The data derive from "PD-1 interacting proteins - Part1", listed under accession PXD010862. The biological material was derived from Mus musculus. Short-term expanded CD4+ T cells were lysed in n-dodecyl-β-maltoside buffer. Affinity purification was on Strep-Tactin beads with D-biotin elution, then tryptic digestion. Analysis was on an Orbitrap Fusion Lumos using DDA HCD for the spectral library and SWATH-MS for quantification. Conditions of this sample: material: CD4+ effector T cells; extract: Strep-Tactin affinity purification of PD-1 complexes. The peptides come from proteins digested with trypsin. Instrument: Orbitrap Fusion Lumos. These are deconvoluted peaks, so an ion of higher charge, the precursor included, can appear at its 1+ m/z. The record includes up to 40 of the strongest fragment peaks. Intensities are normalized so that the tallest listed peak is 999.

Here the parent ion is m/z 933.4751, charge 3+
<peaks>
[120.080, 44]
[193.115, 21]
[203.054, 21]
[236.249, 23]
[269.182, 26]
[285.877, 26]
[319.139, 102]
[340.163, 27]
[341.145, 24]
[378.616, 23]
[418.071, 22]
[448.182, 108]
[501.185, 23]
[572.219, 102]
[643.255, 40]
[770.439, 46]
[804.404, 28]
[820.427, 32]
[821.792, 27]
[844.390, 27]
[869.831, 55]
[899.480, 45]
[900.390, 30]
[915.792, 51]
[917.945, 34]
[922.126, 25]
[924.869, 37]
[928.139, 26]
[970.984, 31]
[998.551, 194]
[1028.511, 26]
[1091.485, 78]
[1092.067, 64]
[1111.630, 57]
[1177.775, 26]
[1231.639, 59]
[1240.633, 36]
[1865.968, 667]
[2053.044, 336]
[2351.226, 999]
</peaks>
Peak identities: y7 (770.439); y8 (899.480); y9 (998.551); y10 (1111.630); y20^2+ (1092.067); y22 (2351.226); y23^2+ (1240.633); b3 (319.139); b4 (448.182); b16^2+ (844.390); y23-H2O^2+ (1231.639); imm(F) (120.080)
ID: NGFEPASLKEEVGEEAIVELVEN[-17.0265]GKK (prob. 0.35); none of these (prob. 0.65)
Neutral mass: 2797.403 Da